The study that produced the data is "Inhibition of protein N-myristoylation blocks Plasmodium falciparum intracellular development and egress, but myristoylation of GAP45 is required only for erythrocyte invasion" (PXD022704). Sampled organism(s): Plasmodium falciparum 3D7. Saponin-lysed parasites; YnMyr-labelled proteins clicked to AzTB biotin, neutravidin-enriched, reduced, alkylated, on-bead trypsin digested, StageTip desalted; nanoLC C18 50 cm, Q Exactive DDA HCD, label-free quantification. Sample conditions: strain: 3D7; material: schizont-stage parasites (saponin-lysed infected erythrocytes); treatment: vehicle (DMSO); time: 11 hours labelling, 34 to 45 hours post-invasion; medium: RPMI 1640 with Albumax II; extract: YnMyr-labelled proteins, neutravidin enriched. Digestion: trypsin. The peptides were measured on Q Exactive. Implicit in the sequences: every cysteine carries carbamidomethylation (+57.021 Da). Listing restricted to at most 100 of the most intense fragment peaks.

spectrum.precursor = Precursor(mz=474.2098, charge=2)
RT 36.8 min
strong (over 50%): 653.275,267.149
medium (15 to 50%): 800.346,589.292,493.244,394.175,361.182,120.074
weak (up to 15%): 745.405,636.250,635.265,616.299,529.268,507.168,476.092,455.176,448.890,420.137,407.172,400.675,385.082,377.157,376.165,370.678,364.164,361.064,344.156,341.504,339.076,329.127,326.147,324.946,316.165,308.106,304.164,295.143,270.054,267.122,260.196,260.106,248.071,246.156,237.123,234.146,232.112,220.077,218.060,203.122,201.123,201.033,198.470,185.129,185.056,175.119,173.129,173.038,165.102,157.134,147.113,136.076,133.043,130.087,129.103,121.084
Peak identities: 147.113 is y1 +K | 234.146 is y2 +S | 394.175 is y3 +C | 493.244 is y4 +V | 653.275 is y5 +C | 800.346 is y6 +F | 400.675 is y6²⁺ | 295.143 is b2 +FF | 455.176 is b3 +C | 129.103 is y1-H2O | 130.087 is y1-NH3 | 376.165 is y3-H2O | 635.265 is y5-H2O | 636.250 is y5-NH3 | 267.149 is a2 | 220.077 is CS-CO internal | 232.112 is CV-CO internal | 248.071 is CS internal | 260.106 is CV internal | 308.106 is FC internal | 407.172 is FCV internal | 420.137 is CVC internal | 507.168 is CVCS internal | 133.043 is immonium C(cam)
Match: FFCVCSK
P(correct): 99%
PTMs: only the fixed ones
Calculated mass: 946.4041 Da
Precursor error: +1.0 ppm
Bonds covered: 6 of 6
Source protein: Merozoite surface protein P12 (PF12, C6KSX0)
Position in protein: 282-288
Observed mass: 946.405 Da
Order not shown by the fragments: none